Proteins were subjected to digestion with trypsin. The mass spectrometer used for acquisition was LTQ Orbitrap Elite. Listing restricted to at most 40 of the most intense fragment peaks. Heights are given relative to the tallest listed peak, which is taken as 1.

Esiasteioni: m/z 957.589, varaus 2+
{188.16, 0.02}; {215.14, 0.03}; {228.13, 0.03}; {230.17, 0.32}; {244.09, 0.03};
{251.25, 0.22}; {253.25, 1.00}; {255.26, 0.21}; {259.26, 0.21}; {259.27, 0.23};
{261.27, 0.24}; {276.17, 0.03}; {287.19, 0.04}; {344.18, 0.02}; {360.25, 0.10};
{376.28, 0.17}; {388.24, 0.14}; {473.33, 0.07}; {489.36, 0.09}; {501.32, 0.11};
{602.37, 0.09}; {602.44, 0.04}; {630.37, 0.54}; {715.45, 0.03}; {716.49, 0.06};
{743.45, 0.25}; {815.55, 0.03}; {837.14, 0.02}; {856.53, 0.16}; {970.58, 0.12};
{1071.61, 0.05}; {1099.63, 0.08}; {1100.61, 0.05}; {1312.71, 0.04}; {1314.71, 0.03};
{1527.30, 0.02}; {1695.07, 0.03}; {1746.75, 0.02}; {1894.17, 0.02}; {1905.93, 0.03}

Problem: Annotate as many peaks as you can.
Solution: 376.28 is y1+ +K[TMT6plex], 489.36 is y2+ +I, 602.44 is y3+ +L, 716.49 is y4+ +N, 815.55 is y5+ +V, 287.19 is b1+ +[TMT6plex]-G, 388.24 is b2+ +T, 501.32 is b3+ +I, 630.37 is b4+ +E, 743.45 is b5+ +I, 856.53 is b6+ +L, 970.58 is b7+ +N, 1099.63 is b8+ +E, 360.25 is a2+, 473.33 is a3+, 602.37 is a4+, 715.45 is a5+, 215.14 is int TI, 228.13 is int LN, 244.09 is int NE, 344.18 is int TIE, 230.17 is whole tag

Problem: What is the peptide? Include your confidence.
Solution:
* [TMT6plex]-GTIEILNEVNLIK[TMT6plex] (0.99)

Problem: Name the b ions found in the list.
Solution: b1, b2, b3, b4, b5, b6, b7 and b8.

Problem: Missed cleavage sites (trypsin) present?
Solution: There are none.